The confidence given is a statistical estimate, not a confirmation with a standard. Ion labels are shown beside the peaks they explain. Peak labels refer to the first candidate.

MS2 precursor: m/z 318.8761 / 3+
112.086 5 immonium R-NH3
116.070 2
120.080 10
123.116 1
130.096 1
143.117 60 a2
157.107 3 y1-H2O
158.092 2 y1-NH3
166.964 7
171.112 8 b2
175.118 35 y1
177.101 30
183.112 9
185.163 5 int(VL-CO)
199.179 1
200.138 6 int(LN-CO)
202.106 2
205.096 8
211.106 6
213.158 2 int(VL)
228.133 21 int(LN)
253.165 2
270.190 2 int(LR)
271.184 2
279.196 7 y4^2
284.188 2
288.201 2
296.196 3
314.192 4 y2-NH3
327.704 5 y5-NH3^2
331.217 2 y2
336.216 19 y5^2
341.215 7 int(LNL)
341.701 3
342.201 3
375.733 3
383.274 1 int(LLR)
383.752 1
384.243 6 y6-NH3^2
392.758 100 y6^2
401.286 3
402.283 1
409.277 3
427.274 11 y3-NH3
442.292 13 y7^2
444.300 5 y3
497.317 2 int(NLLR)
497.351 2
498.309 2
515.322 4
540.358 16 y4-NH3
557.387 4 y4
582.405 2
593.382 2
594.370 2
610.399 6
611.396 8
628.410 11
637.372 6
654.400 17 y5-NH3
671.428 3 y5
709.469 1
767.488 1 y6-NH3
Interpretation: AVLNLLRR, confident, 99%
Mods: none
Chemical formula: C42H79N15O10
Monoisotopic mass: 953.6134 Da
Explained intensity: 71%
Backbone bonds with an ion: 7 of 7
Species: Homo sapiens
Measured neutral mass: 953.606 Da
Residues the ladder does not order: none

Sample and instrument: Sample: Homo sapiens. The digest was prepared with trypsin. Precursor fragmentation: HCD.